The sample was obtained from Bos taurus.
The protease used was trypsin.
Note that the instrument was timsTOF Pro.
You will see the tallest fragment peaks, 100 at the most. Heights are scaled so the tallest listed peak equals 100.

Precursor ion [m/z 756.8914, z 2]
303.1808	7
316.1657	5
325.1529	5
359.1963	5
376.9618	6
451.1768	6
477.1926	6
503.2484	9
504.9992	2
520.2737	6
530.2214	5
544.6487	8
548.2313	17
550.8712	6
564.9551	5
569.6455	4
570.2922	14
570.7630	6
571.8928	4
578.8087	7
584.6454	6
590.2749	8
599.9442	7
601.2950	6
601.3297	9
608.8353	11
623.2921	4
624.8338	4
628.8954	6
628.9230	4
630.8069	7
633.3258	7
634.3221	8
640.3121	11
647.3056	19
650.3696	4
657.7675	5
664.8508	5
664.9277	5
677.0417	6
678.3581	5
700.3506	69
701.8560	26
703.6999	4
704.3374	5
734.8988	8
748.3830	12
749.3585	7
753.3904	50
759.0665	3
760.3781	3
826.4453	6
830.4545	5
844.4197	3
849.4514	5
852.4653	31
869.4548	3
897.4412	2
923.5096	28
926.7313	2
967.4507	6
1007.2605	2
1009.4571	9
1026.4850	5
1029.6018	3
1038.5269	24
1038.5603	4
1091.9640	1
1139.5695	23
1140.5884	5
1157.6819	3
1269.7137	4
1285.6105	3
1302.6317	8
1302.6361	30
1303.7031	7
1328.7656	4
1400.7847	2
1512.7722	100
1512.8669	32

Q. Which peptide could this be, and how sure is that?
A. LPYTDAVLHEAQR
Estimated confidence: 0.99

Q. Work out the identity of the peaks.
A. 303.1808 y2 | 451.1768 internal YTDA | 477.1926 internal PYTD | 503.2484 y4 | 548.2313 internal PYTDA | 570.2922 b10 2+ | 590.2749 b5 | 623.2921 y5-NH3 | 640.3121 y5 | 700.3506 y12 2+ | 748.3830 p-NH3 2+ | 753.3904 y6 | 760.3781 b7 | 852.4653 y7 | 923.5096 y8 | 1038.5269 y9 | 1139.5695 b10 | 1285.6105 y11-NH3 | 1302.6361 y11 | 1512.7722 p

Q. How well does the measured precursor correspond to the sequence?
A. Calculation gives m/z 756.8939, hence an error of -3.3 ppm.